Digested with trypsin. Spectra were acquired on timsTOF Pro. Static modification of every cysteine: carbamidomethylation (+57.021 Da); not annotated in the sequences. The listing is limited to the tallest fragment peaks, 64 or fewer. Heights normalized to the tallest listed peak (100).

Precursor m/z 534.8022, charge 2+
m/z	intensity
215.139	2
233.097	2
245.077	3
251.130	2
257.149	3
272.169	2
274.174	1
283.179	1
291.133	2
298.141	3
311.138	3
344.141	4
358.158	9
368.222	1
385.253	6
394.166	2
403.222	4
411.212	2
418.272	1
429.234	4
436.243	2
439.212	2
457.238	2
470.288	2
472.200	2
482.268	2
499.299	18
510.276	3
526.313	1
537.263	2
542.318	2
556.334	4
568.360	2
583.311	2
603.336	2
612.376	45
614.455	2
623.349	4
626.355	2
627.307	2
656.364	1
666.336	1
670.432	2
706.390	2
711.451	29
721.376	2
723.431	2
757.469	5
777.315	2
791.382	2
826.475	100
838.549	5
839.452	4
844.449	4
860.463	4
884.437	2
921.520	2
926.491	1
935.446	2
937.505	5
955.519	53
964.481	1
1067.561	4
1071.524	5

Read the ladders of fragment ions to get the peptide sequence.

Precursor m/z 534.8022, charge 2+, neutral mass 1067.590 Da.

y ladder, starting at 19.018 for water plus a proton, read from the C-terminus:
y2 272.169: +253.151 = possibly P + R
y3 385.253: +113.084 = L/I
y4 499.299: +114.046 = N
y5 612.376: +113.077 = L/I
y6 711.451: +99.075 = V
y7 826.475: +115.024 = D
y8 955.519: +129.044 = E
From the last y ion up to MH+: 113.08 = L/I

b series, reading in from the N-terminus, initial value a proton (1.007):
b? 358.158: +357.151 = unidentified residues
b? 457.238: +99.080 = V

Partial sequence: LEDVLNL[253.151]. Each L may be isoleucine.

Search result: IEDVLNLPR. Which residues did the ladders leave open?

PR accounts for the 253.151 gap (calc. 253.154).
Peptide mass: 1067.598 Da (calculated).

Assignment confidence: 99%
Interpreted peaks:
215.139 → a_2
245.077 → int(ED)
272.169 → y_2
344.141 → int(EDV)
358.158 → b_3
368.222 → y_3-17
385.253 → y_3
429.234 → a_4
439.212 → b_4-18
457.238 → b_4
482.268 → y_4-17
499.299 → y_4
612.376 → y_5
666.336 → b_6-18
711.451 → y_6
826.475 → y_7
937.505 → y_8-18
955.519 → y_8